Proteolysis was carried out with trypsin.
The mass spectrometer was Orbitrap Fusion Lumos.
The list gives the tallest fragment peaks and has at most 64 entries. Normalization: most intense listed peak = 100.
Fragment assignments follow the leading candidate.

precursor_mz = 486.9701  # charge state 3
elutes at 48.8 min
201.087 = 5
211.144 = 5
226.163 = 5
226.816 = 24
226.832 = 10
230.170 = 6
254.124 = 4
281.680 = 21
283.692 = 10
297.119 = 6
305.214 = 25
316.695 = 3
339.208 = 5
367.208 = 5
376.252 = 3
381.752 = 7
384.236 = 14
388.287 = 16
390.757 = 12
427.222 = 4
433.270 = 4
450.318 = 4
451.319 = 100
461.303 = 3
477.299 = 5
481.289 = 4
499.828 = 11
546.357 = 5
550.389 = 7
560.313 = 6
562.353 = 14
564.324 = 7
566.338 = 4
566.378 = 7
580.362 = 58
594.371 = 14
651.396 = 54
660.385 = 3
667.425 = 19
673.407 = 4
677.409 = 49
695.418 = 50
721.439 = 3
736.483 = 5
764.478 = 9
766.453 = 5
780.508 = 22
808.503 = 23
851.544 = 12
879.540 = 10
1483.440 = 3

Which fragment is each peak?
201.087 (internal-AE), 211.144 (internal-PL), 226.163 (y1(2+)), 281.680 (y2-H2O(2+)), 305.214 (intact tag), 339.208 (b6-H2O(2+)), 367.208 (b3-NH3), 384.236 (b3), 433.270 (y5(2+)), 451.319 (y1), 481.289 (b4), 562.353 (y2-H2O), 566.378 (a5), 580.362 (y2), 594.371 (b5), 651.396 (y3), 667.425 (a6), 673.407 (y9(2+)), 677.409 (b6-H2O), 695.418 (b6), 764.478 (y4), 780.508 (a7), 808.503 (b7), 851.544 (a8), 879.540 (b8)

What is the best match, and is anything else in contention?
LNRPLTLAEK(tmtpro)
Probability correct: 0.99

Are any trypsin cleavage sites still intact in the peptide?
No missed sites.

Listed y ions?
y1, y2, y3, y4, y5 and y9.

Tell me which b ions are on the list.
b3, b4, b5, b6, b7 and b8.

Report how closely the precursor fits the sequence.
Expected m/z 486.9703; deviation -0.4 ppm.